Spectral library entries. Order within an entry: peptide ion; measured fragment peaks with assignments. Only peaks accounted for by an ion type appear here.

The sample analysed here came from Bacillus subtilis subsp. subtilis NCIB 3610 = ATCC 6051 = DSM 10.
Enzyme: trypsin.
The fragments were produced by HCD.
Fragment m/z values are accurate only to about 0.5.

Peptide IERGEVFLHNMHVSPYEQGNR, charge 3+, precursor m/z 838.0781
474.13 = 2998 = y4;
541.37 = 4839 = b9++;
584.85 = 2527 = y10-H2O++;
586.17 = 2412 = y5-NH3;
598.23 = 8661 = b10++;
684.30 = 1535 = b6;
732.50 = 4090 = b12++;
781.89 = 1711 = b13++;
863.38 = 4343 = y7;
944.41 = 4676 = b8;
945.38 = 2311 = b8 iso1;
950.38 = 9999 = y8;
951.31 = 3525 = y8 iso1;
1049.46 = 4970 = y9;
1081.51 = 1672 = b9
Confidence in the match: 99%

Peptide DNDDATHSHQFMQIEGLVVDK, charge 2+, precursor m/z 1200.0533
244.10 = 1317 = y2-H2O;
262.12 = 3828 = y2;
361.17 = 4563 = y3;
460.15 = 4387 = y4 or b4;
531.14 = 633 = b5;
573.34 = 656 = y5;
630.35 = 3396 = y6;
631.33 = 1539 = y6 iso1;
634.96 = 1490 = b11++;
741.33 = 1761 = a7 or y7-H2O;
751.29 = 1191 = b7-H2O;
759.32 = 2529 = y7;
760.32 = 1125 = y7 iso1;
764.59 = 6352 = b13++;
769.21 = 1244 = b7;
770.17 = 724 = b7 iso1;
856.15 = 1693 = b8;
857.32 = 1119 = b8 iso1;
872.35 = 988 = y8;
884.69 = 1019 = y15++;
914.33 = 9999 = b16++;
993.30 = 899 = b9;
994.22 = 694 = b9 iso1;
1121.39 = 1401 = b10;
1122.41 = 766 = b10 iso1;
1131.57 = 680 = y10
Confidence in the match: 99%

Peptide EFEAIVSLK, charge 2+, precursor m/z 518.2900
242.13 = 1009 = y2-H2O;
249.14 = 7893 = a2;
259.08 = 5938 = b2-H2O;
260.18 = 3271 = y2;
277.14 = 2006 = b2;
347.21 = 8500 = y3;
388.06 = 6579 = b3-H2O;
389.15 = 1820 = b3-H2O iso1;
428.24 = 1073 = y4-H2O;
446.27 = 9999 = y4;
447.29 = 2049 = y4 iso1;
449.24 = 865 = a4;
509.39 = 845 = precursor-H2O++;
559.28 = 6387 = y5;
560.32 = 2010 = y5 iso1;
630.31 = 7942 = y6;
631.30 = 2388 = y6 iso1;
759.41 = 6554 = y7;
760.40 = 1886 = y7 iso1
Confidence in the match: 99%